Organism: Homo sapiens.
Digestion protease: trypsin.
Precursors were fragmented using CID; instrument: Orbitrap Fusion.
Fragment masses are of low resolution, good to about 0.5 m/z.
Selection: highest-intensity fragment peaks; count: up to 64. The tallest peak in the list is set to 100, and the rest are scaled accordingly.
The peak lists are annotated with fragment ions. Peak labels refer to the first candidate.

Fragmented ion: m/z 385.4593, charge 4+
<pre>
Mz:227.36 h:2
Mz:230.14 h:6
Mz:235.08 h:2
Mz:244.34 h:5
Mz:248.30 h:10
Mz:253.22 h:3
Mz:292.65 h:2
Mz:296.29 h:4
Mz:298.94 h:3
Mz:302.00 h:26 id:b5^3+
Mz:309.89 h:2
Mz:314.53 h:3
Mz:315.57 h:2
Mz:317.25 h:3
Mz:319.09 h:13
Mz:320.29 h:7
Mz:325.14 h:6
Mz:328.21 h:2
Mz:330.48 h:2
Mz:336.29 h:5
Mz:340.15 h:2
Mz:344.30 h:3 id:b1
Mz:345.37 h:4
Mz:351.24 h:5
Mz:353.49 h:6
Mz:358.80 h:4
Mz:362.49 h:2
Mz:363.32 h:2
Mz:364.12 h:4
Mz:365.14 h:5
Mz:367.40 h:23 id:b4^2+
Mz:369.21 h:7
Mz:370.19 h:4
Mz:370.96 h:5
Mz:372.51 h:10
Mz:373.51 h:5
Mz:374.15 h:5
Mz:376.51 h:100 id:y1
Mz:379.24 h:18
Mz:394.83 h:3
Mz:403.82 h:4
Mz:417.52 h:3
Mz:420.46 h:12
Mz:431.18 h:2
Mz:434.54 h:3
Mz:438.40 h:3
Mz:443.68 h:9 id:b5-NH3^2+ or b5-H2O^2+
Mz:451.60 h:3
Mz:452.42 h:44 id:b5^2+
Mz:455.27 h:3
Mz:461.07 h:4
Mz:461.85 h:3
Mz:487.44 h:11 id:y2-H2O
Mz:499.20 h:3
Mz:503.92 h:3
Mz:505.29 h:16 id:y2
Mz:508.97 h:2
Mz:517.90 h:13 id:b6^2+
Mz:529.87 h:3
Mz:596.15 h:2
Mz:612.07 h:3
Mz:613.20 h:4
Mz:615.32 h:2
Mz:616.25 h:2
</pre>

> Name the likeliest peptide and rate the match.
[+229.1629]-NHDHK[+42.0106]MEK[+229.1629] (firm)

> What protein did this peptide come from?
Histone acetyltransferase p300 (EP300, Q09472), residues 1700 to 1707.

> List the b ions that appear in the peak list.
b1, b4, b5 and b6.

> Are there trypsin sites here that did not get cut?
No.